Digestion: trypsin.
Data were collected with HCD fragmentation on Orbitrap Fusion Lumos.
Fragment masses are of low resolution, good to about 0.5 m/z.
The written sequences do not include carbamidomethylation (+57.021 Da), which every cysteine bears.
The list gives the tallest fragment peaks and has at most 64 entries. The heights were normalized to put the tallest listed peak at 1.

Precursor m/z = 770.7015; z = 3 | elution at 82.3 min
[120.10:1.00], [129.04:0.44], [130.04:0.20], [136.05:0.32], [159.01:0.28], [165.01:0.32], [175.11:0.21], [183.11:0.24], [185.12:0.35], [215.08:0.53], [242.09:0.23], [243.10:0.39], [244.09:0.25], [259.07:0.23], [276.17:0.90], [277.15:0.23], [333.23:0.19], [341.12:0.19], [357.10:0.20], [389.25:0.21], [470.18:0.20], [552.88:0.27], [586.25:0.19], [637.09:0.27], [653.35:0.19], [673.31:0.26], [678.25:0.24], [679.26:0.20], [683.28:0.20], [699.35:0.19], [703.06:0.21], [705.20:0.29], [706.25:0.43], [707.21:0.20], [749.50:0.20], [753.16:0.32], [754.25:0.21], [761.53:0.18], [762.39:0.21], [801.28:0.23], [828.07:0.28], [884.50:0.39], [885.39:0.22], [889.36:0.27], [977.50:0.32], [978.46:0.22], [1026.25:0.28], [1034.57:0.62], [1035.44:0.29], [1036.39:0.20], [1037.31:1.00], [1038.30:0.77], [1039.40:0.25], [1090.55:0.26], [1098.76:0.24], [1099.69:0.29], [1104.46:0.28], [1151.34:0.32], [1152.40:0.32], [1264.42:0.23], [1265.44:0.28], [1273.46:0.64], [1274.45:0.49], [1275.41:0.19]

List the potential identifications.
1. IENWLDEHPEFVQSYFTR (prob. 99%)

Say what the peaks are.
120.10 immonium F, 136.05 immonium Y, 159.01 immonium W, 175.11 y(1), 215.08 a(2), 243.10 b(2), 259.07 y(2)-NH3, 276.17 y(2), 357.10 b(3), 586.25 y(4), 637.09 y(10)++, 673.31 y(5), 706.25 y(11)++ or b(11)++, 801.28 y(6), 828.07 y(13)++, 884.50 y(14)++, 977.50 y(15)++, 1034.57 y(16)++, 1037.31 b(8), 1038.30 b(8) isotope, 1098.76 y(17)++, 1273.46 y(10), 1274.45 y(10) isotope

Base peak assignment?
m/z 120.10 is identified as immonium F, representing the immonium ion of phenylalanine.